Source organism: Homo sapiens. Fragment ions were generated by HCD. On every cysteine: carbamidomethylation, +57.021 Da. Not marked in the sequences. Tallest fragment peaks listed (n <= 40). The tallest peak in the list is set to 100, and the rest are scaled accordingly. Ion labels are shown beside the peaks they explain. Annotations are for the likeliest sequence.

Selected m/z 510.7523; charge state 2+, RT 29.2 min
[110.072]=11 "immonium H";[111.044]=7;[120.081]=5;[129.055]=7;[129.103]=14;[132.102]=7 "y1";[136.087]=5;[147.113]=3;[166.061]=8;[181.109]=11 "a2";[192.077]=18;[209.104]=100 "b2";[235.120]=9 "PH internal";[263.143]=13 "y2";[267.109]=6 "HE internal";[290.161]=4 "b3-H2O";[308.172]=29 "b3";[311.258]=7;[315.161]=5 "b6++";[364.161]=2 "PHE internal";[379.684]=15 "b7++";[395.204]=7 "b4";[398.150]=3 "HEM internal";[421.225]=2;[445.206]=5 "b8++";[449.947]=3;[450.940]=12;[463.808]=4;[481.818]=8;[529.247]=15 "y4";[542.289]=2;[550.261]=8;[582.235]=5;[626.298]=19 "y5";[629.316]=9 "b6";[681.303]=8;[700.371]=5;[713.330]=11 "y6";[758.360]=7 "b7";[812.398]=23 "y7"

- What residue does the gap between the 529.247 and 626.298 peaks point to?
  A residue mass of 97.053, that of proline (P), matches the observed gap of 97.051.

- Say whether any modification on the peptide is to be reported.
  No reportable modification.

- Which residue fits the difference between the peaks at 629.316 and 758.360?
  The residue matching the gap of 129.044 is glutamate (E), residue mass 129.043.

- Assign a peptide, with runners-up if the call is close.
  1) AHVSPHEML (confidence 99%)

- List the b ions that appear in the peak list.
  b2, b3, b4, b6, b7 and b8.